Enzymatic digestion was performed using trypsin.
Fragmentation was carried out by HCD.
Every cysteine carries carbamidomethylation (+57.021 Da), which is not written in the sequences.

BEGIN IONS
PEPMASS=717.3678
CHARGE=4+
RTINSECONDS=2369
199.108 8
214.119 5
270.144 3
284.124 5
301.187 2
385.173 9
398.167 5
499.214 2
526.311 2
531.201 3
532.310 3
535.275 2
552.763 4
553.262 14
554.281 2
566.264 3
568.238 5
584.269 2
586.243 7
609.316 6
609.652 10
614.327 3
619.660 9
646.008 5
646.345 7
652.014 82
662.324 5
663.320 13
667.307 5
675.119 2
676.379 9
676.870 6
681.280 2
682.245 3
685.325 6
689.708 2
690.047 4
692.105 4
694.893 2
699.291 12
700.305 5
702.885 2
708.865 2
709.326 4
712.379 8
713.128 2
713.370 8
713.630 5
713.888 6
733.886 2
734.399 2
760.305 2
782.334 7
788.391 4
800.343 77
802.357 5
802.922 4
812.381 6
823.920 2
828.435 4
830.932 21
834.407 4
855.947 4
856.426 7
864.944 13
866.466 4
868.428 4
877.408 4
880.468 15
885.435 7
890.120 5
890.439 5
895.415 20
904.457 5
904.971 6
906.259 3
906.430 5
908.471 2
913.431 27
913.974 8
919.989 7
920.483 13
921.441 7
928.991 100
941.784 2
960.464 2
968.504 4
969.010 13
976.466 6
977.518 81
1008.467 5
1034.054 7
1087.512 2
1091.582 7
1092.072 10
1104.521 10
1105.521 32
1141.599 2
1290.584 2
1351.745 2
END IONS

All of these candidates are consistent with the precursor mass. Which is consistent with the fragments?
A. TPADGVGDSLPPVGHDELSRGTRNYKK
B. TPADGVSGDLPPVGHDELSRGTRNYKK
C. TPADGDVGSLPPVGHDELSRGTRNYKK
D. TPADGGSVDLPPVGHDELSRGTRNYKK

TPADGGSVDLPPVGHDELSRGTRNYKK, choice D.

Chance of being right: 0.98
Fragment assignments:
1351.75,y11
676.38,y11++
733.89,y12++
535.28,y13+++
830.93,y14++
554.28,y14+++
880.47,y15++
928.99,y16++
619.66,y16+++
977.52,y17++
652.01,y17+++
1034.05,y18++
689.71,y18+++
1091.58,y19++
890.12,y25+++
692.11,y26++++
199.11,b2
270.14,b3
385.17,b4
499.21,b6
586.24,b7
685.33,b8
800.34,b9
913.43,b10
919.99,y16-H2O++
920.48,y16-NH3++
968.50,y17-H2O++
969.01,y17-NH3++
568.24,b7-H2O
667.31,b8-H2O
782.33,b9-H2O
895.42,b10-H2O
885.44,a10
284.12,PAD internal
398.17,PADGG internal
690.05,y18+++ isotope